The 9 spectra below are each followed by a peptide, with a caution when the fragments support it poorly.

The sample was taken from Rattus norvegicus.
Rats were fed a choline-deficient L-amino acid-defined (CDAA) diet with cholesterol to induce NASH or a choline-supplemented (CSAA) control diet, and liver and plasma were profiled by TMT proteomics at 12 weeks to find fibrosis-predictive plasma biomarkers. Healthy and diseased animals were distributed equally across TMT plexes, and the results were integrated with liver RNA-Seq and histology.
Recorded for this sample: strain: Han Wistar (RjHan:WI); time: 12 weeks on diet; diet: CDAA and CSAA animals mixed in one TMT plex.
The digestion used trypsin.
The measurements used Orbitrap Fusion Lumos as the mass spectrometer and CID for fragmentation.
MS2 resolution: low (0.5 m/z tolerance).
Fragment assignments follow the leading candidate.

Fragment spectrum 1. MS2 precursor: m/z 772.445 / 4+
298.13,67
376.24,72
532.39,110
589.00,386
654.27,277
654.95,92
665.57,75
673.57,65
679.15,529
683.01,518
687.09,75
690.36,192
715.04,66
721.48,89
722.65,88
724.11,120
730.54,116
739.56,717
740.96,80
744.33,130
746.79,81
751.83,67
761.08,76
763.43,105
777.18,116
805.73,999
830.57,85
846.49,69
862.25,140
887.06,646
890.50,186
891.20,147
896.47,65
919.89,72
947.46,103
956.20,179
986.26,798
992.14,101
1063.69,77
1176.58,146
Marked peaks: 376.24 (y1 +K(tmt)), 846.49 (y3 +LK(tmt)), 679.15 (y9²⁺), 777.18 (y11²⁺ +PV), 805.73 (y12²⁺ +G), 862.25 (y13²⁺ +I), 890.50 (y14²⁺ +G), 956.20 (y15²⁺ +M), 1063.69 (b8), 532.39 (b8²⁺), 1176.58 (b9 +I), 589.00 (b9²⁺), 654.27 (b10²⁺ +M), 683.01 (b11²⁺ +G), 739.56 (b12²⁺ +I), 730.54 (b12-H2O²⁺)
Rank 1: (tmt)-FVSGC(cam)DPAIMGIGPVPAITGALK(tmt)K(tmt) [90%]
Share of listed intensity explained: 57% | Protein: 3-ketoacyl-CoA thiolase, mitochondrial (Acaa2, P13437)

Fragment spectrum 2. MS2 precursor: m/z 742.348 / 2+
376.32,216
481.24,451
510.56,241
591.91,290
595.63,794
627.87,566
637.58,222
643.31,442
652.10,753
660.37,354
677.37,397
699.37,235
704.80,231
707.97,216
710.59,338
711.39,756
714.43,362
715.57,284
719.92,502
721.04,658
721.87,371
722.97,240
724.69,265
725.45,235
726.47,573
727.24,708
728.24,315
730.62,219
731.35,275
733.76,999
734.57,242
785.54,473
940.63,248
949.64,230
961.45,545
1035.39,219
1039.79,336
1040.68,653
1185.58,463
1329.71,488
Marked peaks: 940.63 (b6), 733.76 (precursor-H2O²⁺)
Rank 1: (tmt)-DYGVYLEDSGH [25%]; (tmt)-NTC(cam)GTEM(ox)RNR [15%]

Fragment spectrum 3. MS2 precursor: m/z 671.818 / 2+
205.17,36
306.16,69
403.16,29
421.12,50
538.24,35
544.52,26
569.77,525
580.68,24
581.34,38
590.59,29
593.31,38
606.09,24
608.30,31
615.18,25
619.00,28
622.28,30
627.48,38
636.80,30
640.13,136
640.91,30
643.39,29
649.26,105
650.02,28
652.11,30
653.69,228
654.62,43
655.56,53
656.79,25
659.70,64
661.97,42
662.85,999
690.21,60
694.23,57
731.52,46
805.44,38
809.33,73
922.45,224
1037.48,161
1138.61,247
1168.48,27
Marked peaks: 205.17 (y1 +W), 306.16 (y2 +T), 421.12 (y3 +D), 694.23 (y5 +C(cam)L), 649.26 (b3 +(tmt)-QQY), 809.33 (b4 +C(cam)), 922.45 (b5 +L), 1037.48 (b6 +D), 1138.61 (b7 +T), 403.16 (y3-H2O), 662.85 (precursor-H2O²⁺)
Rank 1: (tmt)-QQYC(cam)LDTW [98%]
Share of listed intensity explained: 53% | Protein: Dipeptidyl peptidase 2 (Dpp7, Q9EPB1)

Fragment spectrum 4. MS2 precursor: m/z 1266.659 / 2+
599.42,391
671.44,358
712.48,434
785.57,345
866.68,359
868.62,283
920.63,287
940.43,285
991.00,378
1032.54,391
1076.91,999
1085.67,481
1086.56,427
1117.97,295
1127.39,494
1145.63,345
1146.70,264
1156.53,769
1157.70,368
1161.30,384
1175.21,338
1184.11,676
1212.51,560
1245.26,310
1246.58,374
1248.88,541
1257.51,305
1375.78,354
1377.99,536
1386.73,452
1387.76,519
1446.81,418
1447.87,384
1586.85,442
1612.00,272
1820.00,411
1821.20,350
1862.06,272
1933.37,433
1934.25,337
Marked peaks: 599.42 (y5), 712.48 (y6 +L), 868.62 (y8 +GV), 1085.67 (y10 +GC(cam)), 1156.53 (y11 +A), 1386.73 (y13 +TE), 1586.85 (y15 +SL), 671.44 (b4), 785.57 (b5 +N), 1032.54 (b7 +C(cam)S), 1145.63 (b8 +L), 1246.58 (b9 +T), 1375.78 (b10 +E), 1446.81 (b11 +A), 1820.00 (b15), 1257.51 (precursor-H2O²⁺), 1146.70 (b8 iso1), 1157.70 (y11 iso1), 1447.87 (b11 iso1), 1821.20 (b15 iso1)
Rank 1: (tmt)-LSLQNC(cam)SLTEAGC(cam)GVLPDVLR at M+1 [99%]
Share of listed intensity explained: 48% | Protein: Ribonuclease inhibitor (Rnh1, P29315)

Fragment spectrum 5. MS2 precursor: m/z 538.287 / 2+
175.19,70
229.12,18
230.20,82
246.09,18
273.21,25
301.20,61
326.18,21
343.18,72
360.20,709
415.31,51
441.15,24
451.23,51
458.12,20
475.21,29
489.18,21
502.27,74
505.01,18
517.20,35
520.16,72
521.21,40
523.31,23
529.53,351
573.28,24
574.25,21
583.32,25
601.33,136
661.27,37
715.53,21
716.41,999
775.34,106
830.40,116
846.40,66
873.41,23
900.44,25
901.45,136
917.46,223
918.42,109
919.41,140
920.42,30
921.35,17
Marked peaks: 175.19 (y1 +R), 246.09 (y2 +A), 360.20 (y3 +N), 475.21 (y4 +D), 661.27 (y6 +SV), 775.34 (y7 +N), 301.20 (b1 +(tmt)-A), 415.31 (b2 +N), 502.27 (b3 +S), 601.33 (b4 +V), 716.41 (b5 +D), 830.40 (b6 +N), 901.45 (b7 +A), 229.12 (y2-NH3), 343.18 (y3-NH3), 458.12 (y4-NH3), 583.32 (b4-H2O), 273.21 (a1), 873.41 (a7), 529.53 (precursor-H2O²⁺)
Rank 1: (tmt)-ANSVDNAR [99%]
Share of listed intensity explained: 74% | Protein: Keratin, type I cytoskeletal 18 (Krt18, Q5BJY9)

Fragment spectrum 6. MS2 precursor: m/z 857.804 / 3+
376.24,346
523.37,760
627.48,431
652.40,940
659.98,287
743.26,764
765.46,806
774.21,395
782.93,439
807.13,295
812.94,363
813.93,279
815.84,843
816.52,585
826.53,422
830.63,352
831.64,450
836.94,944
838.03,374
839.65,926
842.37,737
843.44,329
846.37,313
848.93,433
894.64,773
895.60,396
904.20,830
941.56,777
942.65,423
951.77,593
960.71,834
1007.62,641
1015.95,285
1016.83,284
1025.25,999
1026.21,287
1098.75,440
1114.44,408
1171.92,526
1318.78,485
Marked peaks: 376.24 (y1 +K(tmt)), 523.37 (y2 +F), 652.40 (y3 +E), 765.46 (y4 +I), 894.64 (y5 +E), 1007.62 (y6 +L), 1318.78 (y9 +PDV), 659.98 (y9²⁺), 815.84 (y12²⁺ +PNT), 1114.44 (y16²⁺), 743.26 (y16³⁺), 1171.92 (y17²⁺ +D), 941.56 (b7), 627.48 (b10²⁺ +PNT), 782.93 (b13²⁺ +PDV), 839.65 (b14²⁺ +L), 904.20 (b15²⁺ +E), 960.71 (b16²⁺ +I), 1025.25 (b17²⁺ +E), 1098.75 (b18²⁺ +F), 807.13 (y12-H2O²⁺), 1015.95 (b17-H2O²⁺), 895.60 (y5 iso1), 942.65 (b7 iso1)
Rank 1: TQDPAK(tmt)APNTPDVLEIEFK(tmt) [99%]
Share of listed intensity explained: 67% | Protein: Argininosuccinate synthase (Ass1, P09034)

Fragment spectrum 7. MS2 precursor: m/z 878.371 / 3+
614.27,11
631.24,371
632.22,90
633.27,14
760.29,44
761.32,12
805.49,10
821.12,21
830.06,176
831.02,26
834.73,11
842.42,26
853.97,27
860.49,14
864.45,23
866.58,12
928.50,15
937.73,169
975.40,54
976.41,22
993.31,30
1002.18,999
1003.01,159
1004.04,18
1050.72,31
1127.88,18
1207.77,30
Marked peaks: 631.24 (y6), 760.29 (y7 +E), 975.40 (y9 +SQ), 830.06 (b15²⁺), 937.73 (b17²⁺ +SQ), 1002.18 (b18²⁺ +E), 1207.77 (b22²⁺), 864.45 (b16-H2O²⁺), 632.22 (y6 iso1), 761.32 (y7 iso1), 976.41 (y9 iso1)
Rank 1: (tmt)-SDTAAGGEC(cam)AGHDSLSQEPPGC(cam)SN [90%]
Share of listed intensity explained: 82% | Protein: UBX domain-containing protein 4 (Ubxn4, Q5HZY0)

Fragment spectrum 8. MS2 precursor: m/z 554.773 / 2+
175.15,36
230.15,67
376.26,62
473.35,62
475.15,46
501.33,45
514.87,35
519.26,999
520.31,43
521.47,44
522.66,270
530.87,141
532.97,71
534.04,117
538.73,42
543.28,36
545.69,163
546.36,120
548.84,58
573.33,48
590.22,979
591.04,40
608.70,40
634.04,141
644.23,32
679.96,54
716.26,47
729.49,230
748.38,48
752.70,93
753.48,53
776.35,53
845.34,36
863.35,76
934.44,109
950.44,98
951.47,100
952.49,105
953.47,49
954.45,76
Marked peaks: 175.15 (y1 +R), 519.26 (y4 +WSA), 475.15 (b2 +(tmt)-MN), 590.22 (b3 +D), 776.35 (b4 +W), 863.35 (b5 +S), 934.44 (b6 +A), 501.33 (y4-H2O), 573.33 (b3-NH3), 845.34 (b5-H2O), 545.69 (precursor-H2O²⁺), 520.31 (y4 iso1), 591.04 (b3 iso1)
Rank 1: (tmt)-MNDWSAR [99%]
Share of listed intensity explained: 54% | Protein: Fumarylacetoacetase (Fah, P25093)

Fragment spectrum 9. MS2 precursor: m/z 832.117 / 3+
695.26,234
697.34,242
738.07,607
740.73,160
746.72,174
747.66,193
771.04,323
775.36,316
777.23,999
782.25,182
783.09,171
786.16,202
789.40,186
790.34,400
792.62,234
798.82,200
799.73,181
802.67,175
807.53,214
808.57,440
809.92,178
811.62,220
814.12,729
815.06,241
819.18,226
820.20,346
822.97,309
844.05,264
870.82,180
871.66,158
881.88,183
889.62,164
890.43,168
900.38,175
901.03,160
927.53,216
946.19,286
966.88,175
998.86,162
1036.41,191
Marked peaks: 695.26 (y8), 811.62 (b6), 844.05 (b15²⁺), 808.57 (y9 or b14²⁺)
Rank 1: (tmt)-VIINAATLTGAM(ox)DVALGSGATGVF [60%]